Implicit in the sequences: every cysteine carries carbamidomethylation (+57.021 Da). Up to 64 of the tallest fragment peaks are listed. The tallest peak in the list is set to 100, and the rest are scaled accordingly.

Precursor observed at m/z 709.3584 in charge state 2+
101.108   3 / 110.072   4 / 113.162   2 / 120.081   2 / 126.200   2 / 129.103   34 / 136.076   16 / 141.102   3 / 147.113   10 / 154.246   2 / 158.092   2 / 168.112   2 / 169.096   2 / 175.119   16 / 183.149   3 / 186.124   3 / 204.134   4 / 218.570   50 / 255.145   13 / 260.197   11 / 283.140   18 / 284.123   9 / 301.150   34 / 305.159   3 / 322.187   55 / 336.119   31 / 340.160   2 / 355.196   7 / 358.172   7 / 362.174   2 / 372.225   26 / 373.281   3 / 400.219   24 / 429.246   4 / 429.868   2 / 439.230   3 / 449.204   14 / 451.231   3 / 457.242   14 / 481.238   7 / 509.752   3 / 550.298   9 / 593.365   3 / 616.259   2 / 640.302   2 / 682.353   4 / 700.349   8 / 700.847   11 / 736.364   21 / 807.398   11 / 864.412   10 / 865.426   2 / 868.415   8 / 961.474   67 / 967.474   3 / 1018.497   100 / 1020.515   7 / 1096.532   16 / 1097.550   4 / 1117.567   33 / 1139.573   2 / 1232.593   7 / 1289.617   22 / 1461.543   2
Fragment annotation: 101.11 [a1], 120.08 [imm F], 158.09 [y1-NH3], 168.11 [b2-H2O], 169.10 [b2-NH3], 175.12 [y1], 186.12 [b2], 283.14 [b3-H2O], 284.12 [b3-NH3], 301.15 [b3], 305.16 [y2-NH3], 322.19 [y2], 372.23 [a4], 400.22 [b4], 429.25 [a5], 439.23 [b5-H2O], 451.23 [y3], 457.24 [b5], 481.24 [y9^2], 509.75 [y10^2], 550.30 [y4], 682.35 [b8], 700.35 [precursor-H2O^2], 700.85 [precursor-NH3^2], 736.36 [y6], 807.40 [y7], 864.41 [y8], 868.42 [b10], 961.47 [y9], 967.47 [b11], 1018.50 [y10], 1096.53 [b12], 1117.57 [y11], 1232.59 [y12], 1289.62 [y13]
Interpretation: KGDVGPGAGEVEFR (near certain)
Elemental formula: C61H96N18O21 | Error: +1.8 ppm | Matched intensity: 69% | Cleavages seen: 12 of 13 | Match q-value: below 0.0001 | Precursor neutral mass: 1416.702 Da

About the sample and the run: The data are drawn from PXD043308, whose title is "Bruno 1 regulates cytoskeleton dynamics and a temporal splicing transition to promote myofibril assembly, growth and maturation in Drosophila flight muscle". Sampled organism(s): Drosophila melanogaster. Proteins were proteolysed with trypsin. Recorded with HCD fragmentation (instrument: Q Exactive HF).